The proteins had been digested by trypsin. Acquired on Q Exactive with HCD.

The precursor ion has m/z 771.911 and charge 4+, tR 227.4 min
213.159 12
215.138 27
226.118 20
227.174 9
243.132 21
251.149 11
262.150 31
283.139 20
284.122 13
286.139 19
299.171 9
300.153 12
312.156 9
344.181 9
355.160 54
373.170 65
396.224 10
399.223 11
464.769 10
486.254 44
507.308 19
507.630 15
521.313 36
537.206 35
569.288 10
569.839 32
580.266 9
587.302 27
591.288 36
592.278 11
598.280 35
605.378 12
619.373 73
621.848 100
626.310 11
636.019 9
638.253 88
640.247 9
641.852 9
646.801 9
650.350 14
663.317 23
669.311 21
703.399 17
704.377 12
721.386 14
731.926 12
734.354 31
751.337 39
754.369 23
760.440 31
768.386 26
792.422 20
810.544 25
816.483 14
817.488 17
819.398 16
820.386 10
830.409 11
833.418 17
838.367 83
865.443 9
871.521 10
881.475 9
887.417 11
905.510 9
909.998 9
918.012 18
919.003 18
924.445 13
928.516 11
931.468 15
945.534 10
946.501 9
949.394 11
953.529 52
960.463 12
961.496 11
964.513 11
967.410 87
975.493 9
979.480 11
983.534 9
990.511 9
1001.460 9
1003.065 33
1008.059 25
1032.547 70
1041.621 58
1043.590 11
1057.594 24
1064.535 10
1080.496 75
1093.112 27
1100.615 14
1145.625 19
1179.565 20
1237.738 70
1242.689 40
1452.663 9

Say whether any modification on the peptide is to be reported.
Yes, it carries carbamidomethylation on C26.

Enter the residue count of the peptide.
Length: 29 residues.

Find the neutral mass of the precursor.
Evaluating 4 × (m/z − 1.00728) gives 3083.615 Da.

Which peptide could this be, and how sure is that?
LHALLHSVGLPVPQGLSDAVIESITC[+57.0215]DSR
Confidence: very high

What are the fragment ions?
213.159 -> internal-VI, 215.138 -> internal-IT, 226.118 -> internal-PQ, 227.174 -> internal-LL, 243.132 -> internal-IE, 251.149 -> b(2), 262.150 -> y(2), 283.139 -> internal-PQG, 286.139 -> internal-DAV, 299.171 -> internal-QGL, 373.170 -> internal-GLSD, 396.224 -> internal-PQGL, 399.223 -> internal-DAVI, 464.769 -> b(9)^2, 521.313 -> b(10)^2, 537.206 -> y(4), 569.839 -> b(11)^2, 598.280 -> internal-PQGLSD, 619.373 -> b(12)^2, 636.019 -> b(19)^3, 638.253 -> y(5), 731.926 -> b(14)^2, 751.337 -> y(6), 760.440 -> b(15)^2, 838.367 -> y(7), 871.521 -> b(8), 918.012 -> b(18)^2, 924.445 -> y(17)^2, 949.394 -> y(8)-H2O, 953.529 -> b(19)^2, 967.410 -> y(8), 1003.065 -> b(20)^2, 1041.621 -> b(10), 1080.496 -> y(9), 1179.565 -> y(10), 1237.738 -> b(12), 1452.663 -> y(13)